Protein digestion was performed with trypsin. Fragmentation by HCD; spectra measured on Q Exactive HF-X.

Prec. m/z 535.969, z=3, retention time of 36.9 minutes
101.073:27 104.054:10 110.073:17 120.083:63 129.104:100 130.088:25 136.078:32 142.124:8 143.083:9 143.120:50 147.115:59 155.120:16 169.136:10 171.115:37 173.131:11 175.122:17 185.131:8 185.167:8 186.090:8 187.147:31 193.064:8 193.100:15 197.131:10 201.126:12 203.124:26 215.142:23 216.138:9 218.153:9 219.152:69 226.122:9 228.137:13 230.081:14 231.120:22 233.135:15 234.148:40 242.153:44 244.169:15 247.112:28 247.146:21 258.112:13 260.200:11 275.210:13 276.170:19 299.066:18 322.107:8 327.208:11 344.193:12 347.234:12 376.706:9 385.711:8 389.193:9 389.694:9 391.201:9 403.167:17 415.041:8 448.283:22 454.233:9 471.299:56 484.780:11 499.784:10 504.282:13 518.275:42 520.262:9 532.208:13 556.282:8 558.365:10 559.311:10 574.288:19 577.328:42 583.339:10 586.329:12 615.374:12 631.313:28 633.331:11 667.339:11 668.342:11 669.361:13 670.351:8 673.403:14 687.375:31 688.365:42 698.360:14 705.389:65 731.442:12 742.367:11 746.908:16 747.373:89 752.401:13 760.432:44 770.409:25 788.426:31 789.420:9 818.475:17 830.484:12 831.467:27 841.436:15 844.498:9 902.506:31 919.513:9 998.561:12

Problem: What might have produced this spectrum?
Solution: ITDKGATTLQETISK
Reliability: 99%
Runners-up: none in contention

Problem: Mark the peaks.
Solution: y1-H2O 129.104 | y6 705.389 | y1 147.115 | a8 760.432 | y6-NH3 688.365 | y5 577.328 | y2 234.148 | a2 187.147 | b8 788.426 | b7 687.375 | imm(Q) 101.073 | b8-H2O 770.409 | y1-NH3 130.088 | b2 215.142 | y4 448.283 | y7 818.475 | y14++ 746.908 | b7-H2O 669.361 | y3 347.234 | b6 586.329 | b7++ 344.193 | b2-H2O 197.131 | y2-H2O 216.138 | b7-NH3 670.351 | b8-H2O++ 385.711

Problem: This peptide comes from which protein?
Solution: YhgE/Pip domain-containing protein (RAK27_10525, A0AAW9JU87, Carnobacterium maltaromaticum), residues 152 to 166.

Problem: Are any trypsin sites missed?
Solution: The sequence shows 1: after K4.

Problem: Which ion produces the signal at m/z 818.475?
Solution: The m/z 818.475 peak is y7, meaning the last 7 residues (LQETISK), charge 1+.

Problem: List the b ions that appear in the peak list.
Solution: b2, b6, b7 and b8.